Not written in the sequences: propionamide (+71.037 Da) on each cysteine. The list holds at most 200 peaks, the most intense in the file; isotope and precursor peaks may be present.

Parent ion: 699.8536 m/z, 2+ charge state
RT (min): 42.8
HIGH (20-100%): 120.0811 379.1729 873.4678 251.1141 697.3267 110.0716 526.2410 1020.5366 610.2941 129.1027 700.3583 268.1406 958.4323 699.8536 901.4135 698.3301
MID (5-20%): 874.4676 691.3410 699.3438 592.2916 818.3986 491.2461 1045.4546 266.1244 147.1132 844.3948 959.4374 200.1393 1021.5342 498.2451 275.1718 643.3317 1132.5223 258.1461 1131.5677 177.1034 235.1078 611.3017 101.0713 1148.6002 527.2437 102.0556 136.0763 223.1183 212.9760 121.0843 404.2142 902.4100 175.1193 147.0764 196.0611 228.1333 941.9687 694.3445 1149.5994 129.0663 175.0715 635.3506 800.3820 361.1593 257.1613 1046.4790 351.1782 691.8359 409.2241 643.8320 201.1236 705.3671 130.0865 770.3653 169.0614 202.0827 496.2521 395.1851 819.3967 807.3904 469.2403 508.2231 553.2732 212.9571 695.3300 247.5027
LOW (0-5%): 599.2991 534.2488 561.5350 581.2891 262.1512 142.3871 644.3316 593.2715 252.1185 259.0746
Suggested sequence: [+42.0106]-AHQFPALTSEQK, 99%
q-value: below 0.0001
From protein: Fructose-bisphosphate aldolase B (ALDOB, Q3T0S5)
Residues: 2-13
Taxon: Bos taurus
Residues whose order the peaks leave open: P5-L7
Interpreted peaks:
120.0811 F immonium
379.1729 b3
873.4678 y8
251.1141 b2
110.0716 H immonium
526.2410 b4
1020.5366 y9
129.1027 y1-H2O
700.3583 p++ 13C
699.8536 p++
874.4676 y8 13C
691.3410 p-NH3++
592.2916 y5
491.2461 y4
266.1244 internal HQ
147.1132 y1
1021.5342 y9 13C
498.2451 a4
275.1718 y2
643.3317 y11++
258.1461 y2-NH3
1131.5677 y10-NH3
101.0713 Q immonium
1148.6002 y10
527.2437 b4 13C
102.0556 E immonium
223.1183 a2
121.0843 F immonium 13C
404.2142 y3
1149.5994 y10 13C
361.1593 b3-H2O
257.1613 y2-H2O
351.1782 a3
643.8320 y11++ 13C
130.0865 y1-NH3
644.3316 y11++ 13C2
252.1185 b2 13C

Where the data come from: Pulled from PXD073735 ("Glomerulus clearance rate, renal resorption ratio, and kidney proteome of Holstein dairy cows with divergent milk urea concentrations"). Derived from Bos taurus. Recorded for this sample: strain: German Holstein; material: kidney cortex and medulla; medium: total mixed ration, 15% crude protein. Enzymatic digestion was performed using trypsin. Acquired on Q Exactive HF.